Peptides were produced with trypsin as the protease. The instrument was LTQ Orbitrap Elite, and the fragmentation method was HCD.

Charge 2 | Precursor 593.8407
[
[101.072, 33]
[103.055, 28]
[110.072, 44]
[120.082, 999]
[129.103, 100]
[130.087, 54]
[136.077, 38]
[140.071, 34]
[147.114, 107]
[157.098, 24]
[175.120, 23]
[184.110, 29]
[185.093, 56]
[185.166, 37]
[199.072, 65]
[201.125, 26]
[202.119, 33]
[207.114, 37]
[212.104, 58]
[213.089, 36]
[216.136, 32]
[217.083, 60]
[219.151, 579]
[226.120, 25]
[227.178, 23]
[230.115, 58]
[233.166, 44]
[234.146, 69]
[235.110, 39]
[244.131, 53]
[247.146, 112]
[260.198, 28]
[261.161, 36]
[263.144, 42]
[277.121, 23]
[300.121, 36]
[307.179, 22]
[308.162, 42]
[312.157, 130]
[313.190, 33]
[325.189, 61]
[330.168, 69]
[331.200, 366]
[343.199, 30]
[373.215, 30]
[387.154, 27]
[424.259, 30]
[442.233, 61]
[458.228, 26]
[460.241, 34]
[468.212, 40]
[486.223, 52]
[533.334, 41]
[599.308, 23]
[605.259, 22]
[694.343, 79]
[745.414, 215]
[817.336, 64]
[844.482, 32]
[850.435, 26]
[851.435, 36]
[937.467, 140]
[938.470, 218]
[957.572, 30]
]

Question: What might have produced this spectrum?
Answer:
* QTLVPDSSVIK: high, 99%

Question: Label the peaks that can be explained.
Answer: 147.114 = y1 | 260.198 = y2 | 533.334 = y5 | 745.414 = y7 | 373.215 = y7 2+ | 844.482 = y8 | 957.572 = y9 | 230.115 = b2 | 343.199 = b3 | 129.103 = y1-H2O | 130.087 = y1-NH3 | 212.104 = b2-H2O | 213.089 = b2-NH3 | 325.189 = b3-H2O | 424.259 = b4-H2O | 101.072 = a1 | 202.119 = a2
Another precursor seems to contribute: FVSGVSFEPSK [z=2] - 234.146 = y2 | 247.146 = b2 | 331.200 = y3 | 460.241 = y4 | 694.343 = y6 | 850.435 = y8 | 937.467 = y9